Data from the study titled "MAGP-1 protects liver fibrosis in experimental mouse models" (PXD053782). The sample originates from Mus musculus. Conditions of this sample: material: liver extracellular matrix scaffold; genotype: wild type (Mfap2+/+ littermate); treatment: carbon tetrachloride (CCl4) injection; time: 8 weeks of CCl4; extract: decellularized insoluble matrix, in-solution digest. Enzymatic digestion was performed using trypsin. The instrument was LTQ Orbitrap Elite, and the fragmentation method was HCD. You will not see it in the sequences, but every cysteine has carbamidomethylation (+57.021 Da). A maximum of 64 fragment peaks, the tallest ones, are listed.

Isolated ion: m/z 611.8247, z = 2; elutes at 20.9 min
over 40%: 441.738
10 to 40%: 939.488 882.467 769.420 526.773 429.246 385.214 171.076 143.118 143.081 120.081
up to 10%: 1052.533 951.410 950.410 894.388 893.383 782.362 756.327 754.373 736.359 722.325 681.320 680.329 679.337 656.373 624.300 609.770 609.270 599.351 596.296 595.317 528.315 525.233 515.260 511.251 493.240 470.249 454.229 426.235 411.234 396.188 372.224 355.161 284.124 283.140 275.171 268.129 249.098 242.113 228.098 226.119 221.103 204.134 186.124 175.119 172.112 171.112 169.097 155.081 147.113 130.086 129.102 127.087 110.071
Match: GLP(+15.99)GP(+15.99)P(+15.99)GAVGPAGK [fairly high]
Mass error: -0.4 ppm | Protein's organism: Mus musculus | Neutral mass: 1221.635 Da | Order taken from the database: G1-L2
Marked peaks:
127.09 GP-CO internal
129.10 y1-H2O
130.09 y1-NH3
143.08 P(+15.99)G-CO internal
143.12 a2
147.11 y1
155.08 GP internal
169.10 PA internal
171.08 P(+15.99)G internal
171.11 b2
186.12 y2-H2O
204.13 y2
226.12 GPA internal
242.11 P(+15.99)GA internal
275.17 y3
283.14 GPAG internal
284.12 P(+15.99)GP(+15.99) internal
355.16 P(+15.99)P(+15.99)GA internal
372.22 y4
385.21 y9²⁺
426.24 a5
429.25 y5
441.74 y10²⁺
454.23 b5
470.25 y11²⁺
511.25 P(+15.99)P(+15.99)GAVG internal
525.23 P(+15.99)GP(+15.99)P(+15.99)GA internal
526.77 y12²⁺
528.32 y6
599.35 y7
624.30 b7
656.37 y8
769.42 y9
882.47 y10
939.49 y11
1052.53 y12